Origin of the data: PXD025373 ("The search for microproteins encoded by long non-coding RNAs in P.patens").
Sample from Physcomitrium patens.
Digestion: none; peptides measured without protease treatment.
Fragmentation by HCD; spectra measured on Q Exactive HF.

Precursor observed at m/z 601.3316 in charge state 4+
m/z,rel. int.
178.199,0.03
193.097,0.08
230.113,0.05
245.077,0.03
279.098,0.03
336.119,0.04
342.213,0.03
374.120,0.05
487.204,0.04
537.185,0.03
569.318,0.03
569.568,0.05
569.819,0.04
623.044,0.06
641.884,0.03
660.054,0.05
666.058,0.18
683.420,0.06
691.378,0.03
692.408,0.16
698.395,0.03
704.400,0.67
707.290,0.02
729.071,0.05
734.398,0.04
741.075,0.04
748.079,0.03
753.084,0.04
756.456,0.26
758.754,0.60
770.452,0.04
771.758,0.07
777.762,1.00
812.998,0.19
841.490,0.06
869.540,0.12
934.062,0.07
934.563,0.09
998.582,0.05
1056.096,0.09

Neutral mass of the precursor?
The m/z less the proton mass (1.00728), all multiplied by 4, is 2401.297 Da.

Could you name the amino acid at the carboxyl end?
Alanine (A)

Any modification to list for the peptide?
Modifications to report: none.

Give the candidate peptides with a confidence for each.
AGYDEELIKTARTIASPGRGILA
Assignment confidence: very strong, 99%
Competing matches: n/a

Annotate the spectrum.
internal DE (245.077) | internal YD (279.098) | internal GYD (336.119) | y7^2 (342.213) | internal DEE (374.120) | internal DEEL (487.204) | internal YDEE (537.185) | y21^4 (569.318) | y21^4+i (569.568) | y21^4+2i (569.819) | y18^3 (623.044) | y13^2 (641.884) | y19^3 (666.058) | y7 (683.420) | y14^2 (692.408) | y20^3 (704.400) | y15^2 (756.456) | y21^3 (758.754) | y8 (770.452) | b22^3 (771.758) | y22^3 (777.762) | y16^2 (812.998) | y9 (841.490) | y17^2 (869.540) | y18^2 (934.062) | y18^2+i (934.563) | y19^2 (998.582) | y20^2 (1056.096)